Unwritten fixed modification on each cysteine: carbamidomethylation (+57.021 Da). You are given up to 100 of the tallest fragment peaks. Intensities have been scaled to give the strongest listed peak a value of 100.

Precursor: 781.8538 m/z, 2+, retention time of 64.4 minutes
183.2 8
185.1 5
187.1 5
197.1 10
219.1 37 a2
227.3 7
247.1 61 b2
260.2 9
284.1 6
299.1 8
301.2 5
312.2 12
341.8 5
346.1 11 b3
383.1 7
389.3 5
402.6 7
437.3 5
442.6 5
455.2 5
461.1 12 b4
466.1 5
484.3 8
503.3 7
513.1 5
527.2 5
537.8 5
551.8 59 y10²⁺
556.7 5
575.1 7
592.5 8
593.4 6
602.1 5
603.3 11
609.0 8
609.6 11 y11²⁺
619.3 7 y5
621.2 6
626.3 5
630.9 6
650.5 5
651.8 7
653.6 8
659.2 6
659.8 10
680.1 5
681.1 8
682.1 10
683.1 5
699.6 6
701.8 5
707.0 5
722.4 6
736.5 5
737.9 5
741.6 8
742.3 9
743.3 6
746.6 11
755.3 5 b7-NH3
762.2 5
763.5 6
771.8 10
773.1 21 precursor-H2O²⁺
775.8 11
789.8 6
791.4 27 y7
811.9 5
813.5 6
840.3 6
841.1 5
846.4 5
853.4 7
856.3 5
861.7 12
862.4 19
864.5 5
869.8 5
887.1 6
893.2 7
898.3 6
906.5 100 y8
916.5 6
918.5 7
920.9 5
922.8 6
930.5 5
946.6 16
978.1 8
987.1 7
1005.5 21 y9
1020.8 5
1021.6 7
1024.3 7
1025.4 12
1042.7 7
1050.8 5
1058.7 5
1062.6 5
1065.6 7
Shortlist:
#1 DMVDPVN(+0.98)GDTLTER (confidence 0.99)
Molecular formula: C63H103N17O27S | Bonds covered: 7 of 13 | Protein match: Nitric oxide synthase-interacting protein (Nosip, Q9D6T0) | Species: Mus musculus | Precursor neutral mass: 1561.693 Da | Order not fixed by the main ion series: D1-M2, G8-D9, T10-R14

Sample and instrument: Biological source: Mus musculus. Proteins were subjected to digestion with trypsin. Mass spectrometer: Orbitrap Eclipse. Fragmentation method: HCD. MS2 resolution: low (0.5 m/z tolerance).